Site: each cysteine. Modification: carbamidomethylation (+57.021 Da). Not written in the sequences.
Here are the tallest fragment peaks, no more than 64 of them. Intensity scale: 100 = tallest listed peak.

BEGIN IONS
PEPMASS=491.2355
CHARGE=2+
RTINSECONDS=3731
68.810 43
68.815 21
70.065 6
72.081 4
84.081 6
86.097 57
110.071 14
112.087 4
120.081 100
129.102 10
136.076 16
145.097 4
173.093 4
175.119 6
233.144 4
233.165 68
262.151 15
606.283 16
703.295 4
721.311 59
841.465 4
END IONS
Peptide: FIDTNESR
Conf.: 0.80
Lower-ranked matches: something else [0.20]
Peak assignments:
  86.097 Imm-L/I
  112.087 Imm-R-NH3
  120.081 Imm-F
  175.119 y1
  233.165 a2
  262.151 y2
  606.283 y5
  703.295 b6-NH3
  721.311 y6

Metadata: Organism of origin: Caenorhabditis elegans. Sample conditions: material: whole animals, neuronal proteins labelled by TurboID; genotype: pkc-1(nj3) loss of function; pan-neuronal TurboID; time: young adult; extract: streptavidin-enriched proteins, total peptides. Proteins were subjected to digestion with trypsin. Spectra were acquired by HCD fragmentation; the instrument was Q Exactive HF.